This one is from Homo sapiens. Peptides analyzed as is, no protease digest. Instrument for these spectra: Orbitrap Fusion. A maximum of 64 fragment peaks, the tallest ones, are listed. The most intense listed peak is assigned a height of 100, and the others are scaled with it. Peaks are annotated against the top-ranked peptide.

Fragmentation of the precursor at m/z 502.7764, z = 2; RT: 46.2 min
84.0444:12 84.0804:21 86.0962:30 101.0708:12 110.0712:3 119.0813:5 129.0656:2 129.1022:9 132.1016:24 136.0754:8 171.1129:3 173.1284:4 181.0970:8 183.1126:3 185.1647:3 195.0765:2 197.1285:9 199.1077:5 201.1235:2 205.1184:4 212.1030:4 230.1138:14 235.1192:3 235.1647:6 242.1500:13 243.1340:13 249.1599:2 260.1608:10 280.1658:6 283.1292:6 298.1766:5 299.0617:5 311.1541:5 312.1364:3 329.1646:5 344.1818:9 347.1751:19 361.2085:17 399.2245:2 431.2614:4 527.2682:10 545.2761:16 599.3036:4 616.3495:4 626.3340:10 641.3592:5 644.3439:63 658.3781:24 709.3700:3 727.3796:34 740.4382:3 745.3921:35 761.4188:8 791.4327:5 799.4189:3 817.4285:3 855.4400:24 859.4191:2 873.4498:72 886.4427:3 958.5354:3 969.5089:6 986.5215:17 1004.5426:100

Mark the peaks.
ion	m/z
y1 +I	132.1016
y2 +Q	260.1608
y3 +T	361.2085
y6 +PTV	658.3781
b3 +KSM	347.1751
b5 +PT	545.2761
b6 +V	644.3439
b7 +T	745.3921
b8 +Q	873.4498
y2-H2O	242.1500
y2-NH3	243.1340
y3-NH3	344.1818
y8-NH3	859.4191
b2-NH3	199.1077
b3-H2O	329.1646
b5-H2O	527.2682
b6-H2O	626.3340
b7-H2O	727.3796
b8-H2O	855.4400
a6	616.3495
parent	1004.5426
int TV-CO	173.1284
int TV-H2O	183.1126
int TV	201.1235
int TQ-H2O	212.1030
int TQ	230.1138
int PTV-H2O	280.1658
int PTV	298.1766
int PTVT	399.2245
imm Q-NH3	84.0444
imm K-NH3	84.0804
imm L/I	86.0962
imm Q	101.0708

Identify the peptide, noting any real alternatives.
KSMPTVTQI
Est. probability: 0.99
Not ruled out: none found

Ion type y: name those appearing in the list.
y1, y2, y3 and y6.

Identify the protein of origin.
DNA-directed RNA polymerase III subunit RPC2 (POLR3B, Q9NW08), residues 830 to 838.

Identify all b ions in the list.
b3, b5, b6, b7 and b8.